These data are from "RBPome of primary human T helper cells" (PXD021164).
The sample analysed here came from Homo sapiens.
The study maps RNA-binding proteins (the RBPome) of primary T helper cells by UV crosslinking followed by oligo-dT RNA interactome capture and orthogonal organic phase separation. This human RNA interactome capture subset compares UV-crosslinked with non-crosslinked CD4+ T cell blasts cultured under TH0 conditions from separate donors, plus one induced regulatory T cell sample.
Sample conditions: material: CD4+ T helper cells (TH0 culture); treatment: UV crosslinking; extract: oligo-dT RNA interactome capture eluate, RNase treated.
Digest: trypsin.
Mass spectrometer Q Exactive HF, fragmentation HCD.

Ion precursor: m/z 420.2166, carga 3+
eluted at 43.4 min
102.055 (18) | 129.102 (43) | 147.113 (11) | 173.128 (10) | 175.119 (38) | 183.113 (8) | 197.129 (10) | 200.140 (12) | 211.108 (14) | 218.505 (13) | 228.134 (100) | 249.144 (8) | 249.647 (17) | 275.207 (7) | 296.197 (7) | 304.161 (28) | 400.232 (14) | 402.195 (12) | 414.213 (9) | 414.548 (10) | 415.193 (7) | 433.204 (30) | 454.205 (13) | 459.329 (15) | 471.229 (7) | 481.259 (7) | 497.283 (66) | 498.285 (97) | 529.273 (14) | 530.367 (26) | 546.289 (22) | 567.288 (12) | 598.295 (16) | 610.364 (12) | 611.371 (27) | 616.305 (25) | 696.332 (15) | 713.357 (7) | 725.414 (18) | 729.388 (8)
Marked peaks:
E immonium 102.055
y1 175.119
y2 304.161
prec-18^3 414.213
prec-18^3 isotope 414.548
y3-18 415.193
y3 433.204
b3-17 454.205
b3 471.229
y4 546.289
b4-17 567.288
b5-17 696.332
b5 713.357
Candidate: QRE[Carbamidomethyl]LEIEER (prob. 55%); [Carbamidomethyl]-QRELEIEER (prob. 10%)
Too few site-determining ions to place the modification firmly.
Precursor neutral mass: 1257.628 Da